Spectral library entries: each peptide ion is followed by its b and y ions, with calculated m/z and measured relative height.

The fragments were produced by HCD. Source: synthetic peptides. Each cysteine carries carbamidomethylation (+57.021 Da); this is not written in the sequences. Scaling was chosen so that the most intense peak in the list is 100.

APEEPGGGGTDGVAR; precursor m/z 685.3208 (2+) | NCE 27
<pre>
169.097; 11% "b2"
175.119; 2% "y1"
246.156; 3% "y2"
298.140; 14% "b3"
345.224; 1% "y3"
395.196; 1% "y9 2+"
402.246; 9% "y4"
423.707; 1% "y10 2+"
427.182; 56% "b4"
472.233; 36% "y11 2+"
517.273; 1% "y5"
524.235; 2% "b5"
536.755; 4% "y12 2+"
581.257; 2% "b6"
601.276; 1% "y13 2+"
618.321; 1% "y6"
638.278; 1% "b7"
649.802; 32% "y14 2+"
675.342; 3% "y7"
695.299; 1% "b8"
732.363; 4% "y8"
752.321; 1% "b9"
789.385; 4% "y9"
846.406; 7% "y10"
853.369; 1% "b10"
943.459; 100% "y11"
968.396; 3% "b11"
1025.417; 1% "b12"
1072.502; 8% "y12"
1124.485; 1% "b13"
1195.523; 1% "b14"
1201.544; 8% "y13"
1298.597; 1% "y14"
</pre>

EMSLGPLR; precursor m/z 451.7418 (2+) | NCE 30
<pre>
175.119; 12% "y1"
261.090; 5% "b2"
288.203; 2% "y2"
348.122; 3% "b3"
385.256; 16% "y3"
442.277; 100% "y4"
555.361; 12% "y5"
642.393; 41% "y6"
773.434; 3% "y7"
</pre>

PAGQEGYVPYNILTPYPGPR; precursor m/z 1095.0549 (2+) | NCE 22
<pre>
169.097; 2% "b2"
175.119; 1% "y1"
226.119; 2% "b3"
272.172; 1% "y2"
329.193; 1% "y3"
354.177; 17% "b4"
426.246; 15% "y4"
483.220; 22% "b5"
540.241; 5% "b6"
589.309; 1% "y5"
686.362; 34% "y6"
694.372; 1% "y12 2+"
703.305; 24% "b7"
743.906; 1% "y13 2+"
787.410; 19% "y7"
802.373; 100% "b8"
899.426; 2% "b9"
900.494; 10% "y8"
982.499; 1% "y17 2+"
1011.010; 3% "y18 2+"
1013.578; 4% "y9"
1046.529; 1% "y19 2+"
1062.489; 3% "b10"
1127.621; 3% "y10"
1176.532; 2% "b11"
1289.616; 3% "b12"
1387.737; 84% "y12"
1402.700; 5% "b13"
1486.805; 15% "y13"
1503.748; 6% "b14"
1649.869; 2% "y14"
1706.890; 5% "y15"
1763.864; 1% "b16"
1835.933; 2% "y16"
</pre>

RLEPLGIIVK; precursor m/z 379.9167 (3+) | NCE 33
<pre>
147.113; 30% "y1"
246.181; 32% "y2"
270.192; 28% "b2"
359.265; 20% "y3"
399.235; 100% "b3"
496.288; 43% "b4"
529.371; 35% "y5"
609.372; 3% "b5"
642.455; 5% "y6"
666.393; 11% "b6"
</pre>

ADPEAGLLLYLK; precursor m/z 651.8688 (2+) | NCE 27
<pre>
147.113; 2% "y1"
187.071; 3% "b2"
260.197; 2% "y2"
284.124; 1% "b3"
413.167; 2% "b4"
423.260; 3% "y3"
484.204; 3% "b5"
536.344; 2% "y4"
541.225; 1% "b6"
558.837; 100% "y10 2+"
616.350; 1% "y11 2+"
649.428; 3% "y5"
654.309; 1% "b7"
762.512; 1% "y6"
767.393; 1% "b8"
819.534; 7% "y7"
880.477; 1% "b9"
890.571; 11% "y8"
1019.614; 4% "y9"
1043.541; 1% "b10"
1116.666; 4% "y10"
1156.625; 1% "b11"
1231.693; 1% "y11"
</pre>

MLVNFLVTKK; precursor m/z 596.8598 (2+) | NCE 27
<pre>
147.113; 11% "y1"
245.132; 100% "b2"
275.208; 6% "y2"
344.200; 18% "b3"
376.255; 19% "y3"
425.263; 4% "y7 2+"
458.243; 6% "b4"
474.797; 53% "y8 2+"
531.340; 32% "y9 2+"
588.408; 10% "y5"
605.312; 5% "b5"
718.396; 6% "b6"
735.476; 22% "y6"
817.464; 4% "b7"
849.519; 78% "y7"
948.588; 99% "y8"
1061.672; 14% "y9"
</pre>

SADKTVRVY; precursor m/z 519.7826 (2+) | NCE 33
<pre>
159.076; 29% "b2"
182.081; 12% "y1"
274.103; 11% "b3"
281.150; 3% "y2"
379.711; 26% "b7 2+"
383.235; 23% "y6 2+"
402.198; 4% "b4"
429.246; 8% "b8 2+"
437.251; 13% "y3"
440.748; 32% "y7 2+"
476.267; 18% "y8 2+"
503.246; 6% "b5"
536.319; 34% "y4"
602.314; 1% "b6"
637.367; 100% "y5"
758.416; 3% "b7"
765.462; 25% "y6"
857.484; 1% "b8"
880.489; 32% "y7"
951.526; 1% "y8"
</pre>

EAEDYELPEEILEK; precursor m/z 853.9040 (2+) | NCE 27
<pre>
147.113; 3% "y1"
201.087; 10% "b2"
276.155; 4% "y2"
330.130; 6% "b3"
389.239; 10% "y3"
429.234; 1% "y7 2+"
445.157; 8% "b4"
485.776; 1% "y8 2+"
502.324; 5% "y4"
608.220; 8% "b5"
631.366; 4% "y5"
631.829; 1% "y10 2+"
737.262; 10% "b6"
753.864; 1% "y12 2+"
760.409; 2% "y6"
789.383; 1% "y13 2+"
850.346; 7% "b7"
857.461; 100% "y7"
970.546; 36% "y8"
1099.588; 28% "y9"
1205.484; 1% "b10"
1262.651; 12% "y10"
1318.568; 1% "b11"
1377.678; 10% "y11"
1431.653; 1% "b12"
1506.721; 3% "y12"
</pre>

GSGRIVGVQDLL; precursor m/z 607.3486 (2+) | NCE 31
<pre>
132.102; 18% "y1"
245.186; 8% "y2"
358.183; 5% "b4"
427.746; 12% "b9 2+"
471.267; 9% "b5"
485.259; 22% "b10 2+"
570.336; 31% "b6"
627.357; 14% "b7"
726.426; 42% "b8"
854.484; 17% "b9"
969.511; 100% "b10"
1082.595; 6% "b11"
</pre>

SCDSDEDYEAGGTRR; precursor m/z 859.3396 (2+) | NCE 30
<pre>
175.119; 14% "y1"
248.070; 7% "b2"
455.230; 59% "y8 2+"
512.744; 8% "y9 2+"
565.156; 5% "b5"
577.265; 80% "y10 2+"
617.348; 18% "y6"
678.295; 100% "y12 2+"
735.808; 14% "y13 2+"
809.225; 17% "b7"
909.454; 37% "y8"
</pre>

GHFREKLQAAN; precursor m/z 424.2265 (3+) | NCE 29
<pre>
133.061; 100% "y1"
195.088; 46% "b2"
204.098; 13% "y2"
342.156; 6% "b3"
378.201; 6% "b6 2+"
434.743; 9% "b7 2+"
498.772; 11% "b8 2+"
534.291; 39% "b9 2+"
538.796; 7% "y9 2+"
569.809; 21% "b10 2+"
627.300; 9% "b5"
755.395; 5% "b6"
</pre>